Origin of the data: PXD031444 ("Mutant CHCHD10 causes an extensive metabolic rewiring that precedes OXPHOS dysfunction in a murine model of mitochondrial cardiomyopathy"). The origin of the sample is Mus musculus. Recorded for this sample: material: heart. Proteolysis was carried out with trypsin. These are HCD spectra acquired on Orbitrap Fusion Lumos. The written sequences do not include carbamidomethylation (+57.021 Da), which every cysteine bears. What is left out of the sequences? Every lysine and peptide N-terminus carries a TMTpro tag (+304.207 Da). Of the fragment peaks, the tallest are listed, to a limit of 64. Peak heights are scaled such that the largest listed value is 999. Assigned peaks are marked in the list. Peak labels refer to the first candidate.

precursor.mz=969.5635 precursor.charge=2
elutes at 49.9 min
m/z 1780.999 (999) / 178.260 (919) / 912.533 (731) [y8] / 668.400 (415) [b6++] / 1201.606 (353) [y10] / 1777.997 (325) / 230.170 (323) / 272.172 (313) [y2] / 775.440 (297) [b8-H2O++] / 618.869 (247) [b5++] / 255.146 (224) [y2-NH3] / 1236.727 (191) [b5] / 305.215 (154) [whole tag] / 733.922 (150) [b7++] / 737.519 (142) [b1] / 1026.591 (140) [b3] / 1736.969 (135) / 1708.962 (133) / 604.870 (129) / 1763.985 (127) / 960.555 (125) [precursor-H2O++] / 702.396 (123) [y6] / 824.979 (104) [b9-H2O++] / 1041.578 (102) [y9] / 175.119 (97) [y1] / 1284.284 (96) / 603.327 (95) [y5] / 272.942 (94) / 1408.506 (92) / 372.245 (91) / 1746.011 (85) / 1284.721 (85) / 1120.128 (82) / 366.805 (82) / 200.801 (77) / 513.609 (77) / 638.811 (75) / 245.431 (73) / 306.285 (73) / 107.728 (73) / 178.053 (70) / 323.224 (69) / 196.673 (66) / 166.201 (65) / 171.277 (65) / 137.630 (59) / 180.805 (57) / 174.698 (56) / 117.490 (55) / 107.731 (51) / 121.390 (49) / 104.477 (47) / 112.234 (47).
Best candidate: KCEPIVMTVPR (prob. 0.99)
Mods: only the fixed ones; Monoisotopic mass: 1937.1088 Da; Intensity explained: 44%; Bond coverage: 8 of 10; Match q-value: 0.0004; Source protein: Coronin-1B (Coro1b, Q9WUM3); Protein positions: 344-354; Measured neutral mass: 1937.112 Da; Residues the ladder does not order: P4-I5, T8-V9